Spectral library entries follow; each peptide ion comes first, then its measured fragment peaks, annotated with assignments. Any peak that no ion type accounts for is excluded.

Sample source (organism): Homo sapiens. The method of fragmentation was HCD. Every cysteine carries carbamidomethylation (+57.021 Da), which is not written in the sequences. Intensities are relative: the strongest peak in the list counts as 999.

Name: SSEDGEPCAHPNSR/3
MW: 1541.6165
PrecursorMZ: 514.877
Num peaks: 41
102.055 288 Imm-E
110.072 77 Imm-H
147.076 250 a2
157.061 98 b2-H2O
159.077 24 int. GE-CO
173.055 25 int. DG
175.071 174 b2
175.119 24 y1
187.071 100 int. GE
189.087 79 int. SE-CO
199.071 71 int. SE-H2O
217.082 62 int. SE
227.066 69 int. ED-H2O
230.095 42 int. PC-CO
237.127 18 y4(2+)
245.076 33 int. ED
258.090 73 int. PC
262.152 11 y2
284.087 23 int. EDG-H2O
286.104 72 b3-H2O
302.098 56 int. EDG
305.654 33 y5(2+)
329.127 59 int. PCA
332.109 18 int. SED
341.174 10 y6(2+)
376.194 23 y3
421.190 75 y7(2+)
456.222 23 y4-NH3
461.206 21 y8-NH3(2+)
466.188 48 int. PCAH
469.717 999 y8(2+)
473.247 473 y4
525.233 69 y9-H2O(2+)
562.749 95 y10(2+)
610.307 161 y5
620.262 172 y11(2+)
675.779 41 y12-H2O(2+)
681.341 154 y6
684.780 40 y12(2+)
841.371 75 y7
938.426 272 y8
Reliability: 0.90

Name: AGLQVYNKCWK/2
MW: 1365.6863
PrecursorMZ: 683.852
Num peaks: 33
129.066 140 b2
129.102 999 y1-H2O
130.086 296 y1-NH3
133.043 230 Imm-C(cam)
136.075 910 Imm-Y
143.118 197 int. GL-CO
147.112 415 y1
159.091 342 Imm-W
171.112 166 int. GL
200.139 159 int. QV-CO
228.133 121 int. QV
242.149 943 b3
243.147 116 int. NK
299.171 192 int. GLQ
333.191 224 y2
347.116 87 int. CW
370.208 390 b4
441.280 101 a5
469.277 147 b5
493.221 416 y3
554.766 366 y8-NH3(2+)
563.278 128 y8(2+)
566.236 154 int. YNKC
619.822 137 y9(2+)
621.319 186 y4
648.333 127 y10(2+)
675.340 89 prec-NH3(2+)
735.360 295 y5
898.421 848 y6
997.490 614 y7
1034.503 91 b9
1108.526 203 y8-NH3
1125.550 171 y8
Reliability: 0.99

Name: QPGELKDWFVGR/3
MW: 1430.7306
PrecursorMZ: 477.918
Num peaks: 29
112.087 45 Imm-R-NH3
120.081 999 Imm-F
158.092 70 y1-NH3
159.077 64 int. GE-CO
159.091 574 Imm-W
175.119 304 y1
187.071 172 int. GE
208.108 159 b2-H2O
209.091 208 b2-NH3
215.113 71 y2-NH3
232.140 267 y2
242.186 53 int. LK
274.117 63 int. DW-CO
302.113 49 int. DW
324.168 47 y5-NH3(2+)
331.208 510 y3
375.691 84 b7-H2O(2+)
394.171 128 b4-H2O
395.153 64 b4-NH3
454.243 68 y7(2+)
471.914 109 prec-H2O(3+)
507.253 68 b5-H2O
510.784 49 y8(2+)
603.817 59 y10(2+)
635.351 59 b6-H2O
664.355 219 y5
750.380 60 b7-H2O
751.365 102 b7-NH3
779.382 249 y6
Reliability: 0.99

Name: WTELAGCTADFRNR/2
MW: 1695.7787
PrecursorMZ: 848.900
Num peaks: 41
112.087 133 Imm-R-NH3
120.081 104 Imm-F
133.043 89 Imm-C(cam)
159.091 427 Imm-W
175.119 382 y1
231.097 39 int. TE
243.133 36 int. EL
260.138 81 a2
270.124 165 b2-H2O
272.134 37 y2-NH3
288.133 187 b2
289.160 95 y2
344.180 94 int. TEL
399.165 304 b3-H2O
415.218 79 int. TELA
417.177 245 b3
530.260 80 b4
548.750 110 y9(2+)
573.300 41 a5
575.306 227 y4-NH3
584.267 132 y10(2+)
592.330 999 y4
601.290 83 b5
640.810 425 y11(2+)
690.323 84 y5-NH3
705.331 190 y12(2+)
755.857 157 y13(2+)
839.887 400 prec-H2O(2+)
840.385 605 prec-NH3(2+)
862.419 122 y7-NH3
1022.441 40 y8-NH3
1079.463 313 y9-NH3
1096.498 94 y9
1105.462 157 b10
1150.505 273 y10-NH3
1167.531 73 y10
1263.590 91 y11-NH3
1392.637 103 y12-NH3
1409.652 37 y12
1494.682 72 a13
1522.674 86 b13
Reliability: 0.99

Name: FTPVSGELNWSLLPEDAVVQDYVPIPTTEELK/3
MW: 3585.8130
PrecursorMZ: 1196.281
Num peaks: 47
136.076 32 Imm-Y
169.133 32 int. PV-CO
183.149 43 int. LP-CO
197.128 31 int. PV
199.107 27 int. TP
211.144 25 int. LP
227.102 41 int. PE
228.134 34 int. LN
244.092 49 int. QD
342.129 224 int. PED
407.155 67 int. QDY
413.166 190 int. PEDA
429.198 32 int. PTTE
442.228 25 int. VVQD
455.213 25 int. LPED
470.224 39 int. PVSGE
506.224 51 int. VQDY
512.235 174 int. PEDAV
518.281 28 y4
558.239 70 int. PTTEE
583.310 57 int. PVSGEL
611.302 90 int. PEDAVV
619.330 50 y5
671.324 60 int. PTTEEL
718.343 27 b7
799.415 42 y7-H2O
817.428 555 y7
831.420 39 b8
930.510 25 y8
945.467 31 b9
1027.566 999 y9
1072.048 25 y19(2+)
1072.542 47 y19(2+)+i
1114.521 32 b10-NH3
1126.635 172 y10
1131.543 73 b10
1289.697 88 y11
1313.656 47 b12-H2O
1314.645 50 b12-NH3
1331.664 47 b12
1404.725 84 y12
1426.731 54 b13-H2O
1427.729 78 b13-NH3
1444.745 127 b13
1515.759 44 y13-NH3
1532.782 61 y13
1631.845 48 y14
Reliability: 0.99